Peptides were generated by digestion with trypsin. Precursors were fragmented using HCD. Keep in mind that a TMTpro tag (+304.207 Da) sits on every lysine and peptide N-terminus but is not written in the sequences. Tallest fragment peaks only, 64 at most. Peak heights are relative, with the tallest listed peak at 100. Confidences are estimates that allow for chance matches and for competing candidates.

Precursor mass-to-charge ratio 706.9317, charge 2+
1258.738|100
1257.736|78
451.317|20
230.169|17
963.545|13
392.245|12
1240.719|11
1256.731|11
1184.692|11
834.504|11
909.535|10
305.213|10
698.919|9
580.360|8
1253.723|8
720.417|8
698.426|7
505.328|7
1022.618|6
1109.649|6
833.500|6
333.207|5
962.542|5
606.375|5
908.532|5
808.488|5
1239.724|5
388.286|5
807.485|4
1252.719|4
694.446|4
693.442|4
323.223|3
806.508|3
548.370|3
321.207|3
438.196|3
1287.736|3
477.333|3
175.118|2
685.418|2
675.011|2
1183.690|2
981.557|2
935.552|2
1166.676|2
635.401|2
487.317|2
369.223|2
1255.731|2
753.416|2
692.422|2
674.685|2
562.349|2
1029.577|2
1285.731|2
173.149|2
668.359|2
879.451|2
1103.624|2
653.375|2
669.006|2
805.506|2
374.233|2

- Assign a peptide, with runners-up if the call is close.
  SITNLEK (98%)

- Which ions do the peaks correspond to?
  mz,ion
451.317,y1
580.360,y2
693.442,y3
807.485,y4
908.532,y5
392.245,b1
505.328,b2
606.375,b3
720.417,b4
833.500,b5
962.542,b6
562.349,y2-H2O
487.317,b2-H2O
477.333,a2
692.422,a4
805.506,a5
305.213,intact tag

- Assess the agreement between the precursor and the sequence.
  With a calculated m/z of 706.9339, the error comes to -3.1 ppm.

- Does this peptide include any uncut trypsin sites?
  No missed cleavages.

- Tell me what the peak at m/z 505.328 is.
  m/z 505.328 is due to b2, that is, the first 2 residues (SI), charge 1+.